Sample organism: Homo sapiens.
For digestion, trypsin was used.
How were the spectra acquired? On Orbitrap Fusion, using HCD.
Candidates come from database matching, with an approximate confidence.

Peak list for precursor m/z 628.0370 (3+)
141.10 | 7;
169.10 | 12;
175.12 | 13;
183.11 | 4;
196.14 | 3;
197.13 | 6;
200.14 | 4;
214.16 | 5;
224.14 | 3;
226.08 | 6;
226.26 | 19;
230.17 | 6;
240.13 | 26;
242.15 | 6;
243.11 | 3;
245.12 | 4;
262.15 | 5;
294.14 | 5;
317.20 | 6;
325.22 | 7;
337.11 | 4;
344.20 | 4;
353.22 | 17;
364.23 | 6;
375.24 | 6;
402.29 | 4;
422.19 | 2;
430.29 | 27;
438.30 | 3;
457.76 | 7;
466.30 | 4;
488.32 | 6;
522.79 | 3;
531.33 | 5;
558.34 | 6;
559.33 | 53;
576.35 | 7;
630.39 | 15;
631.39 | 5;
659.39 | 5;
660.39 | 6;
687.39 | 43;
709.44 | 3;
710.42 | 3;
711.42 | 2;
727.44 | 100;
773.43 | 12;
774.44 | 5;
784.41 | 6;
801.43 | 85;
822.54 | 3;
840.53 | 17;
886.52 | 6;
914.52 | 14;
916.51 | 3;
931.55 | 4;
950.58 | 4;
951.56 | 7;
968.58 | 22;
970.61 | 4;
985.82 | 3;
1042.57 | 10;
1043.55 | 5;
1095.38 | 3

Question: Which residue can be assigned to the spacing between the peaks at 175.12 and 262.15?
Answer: Difference 87.03, in line with serine (S) (residue mass 87.03).

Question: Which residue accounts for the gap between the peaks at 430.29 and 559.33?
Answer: Measured gap 129.04 versus residue mass 129.04: a match to glutamate (E).

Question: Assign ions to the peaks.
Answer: 175.12 -> y1 +R | 262.15 -> y2 +S | 375.24 -> y3 +L | 488.32 -> y4 +L | 630.39 -> y6 +AA | 727.44 -> y7 +P | 364.23 -> y7 2+ | 840.53 -> y8 +L | 968.58 -> y9 +Q | 317.20 -> b1 +[TMT6plex]-S | 430.29 -> b2 +L | 559.33 -> b3 +E | 687.39 -> b4 +Q | 801.43 -> b5 +N | 914.52 -> b6 +I | 1042.57 -> b7 +Q | 245.12 -> y2-NH3 | 709.44 -> y7-H2O | 710.42 -> y7-NH3 | 950.58 -> y9-H2O | 951.56 -> y9-NH3 | 774.44 -> y14-H2O 2+ | 784.41 -> b5-NH3 | 402.29 -> a2 | 531.33 -> a3 | 659.39 -> a4 | 773.43 -> a5 | 886.52 -> a6 | 141.10 -> int. PA-CO | 169.10 -> int. PA | 214.16 -> int. IQ-CO | 240.13 -> int. PAA | 242.15 -> int. IQ | 243.11 -> int. QN | 353.22 -> int. LPAA | 466.30 -> int. PAALL | 230.17 -> cleaved tag

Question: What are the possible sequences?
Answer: {"[TMT6plex]-SLEQNIQLPAALLSR": "high, 99%"}

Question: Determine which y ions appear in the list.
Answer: y1, y2, y3, y4, y6, y7, y8 and y9.

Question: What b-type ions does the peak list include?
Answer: b1, b2, b3, b4, b5, b6 and b7.

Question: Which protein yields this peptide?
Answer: DNA replication licensing factor MCM7 (MCM7, P33993), residues 500 to 514.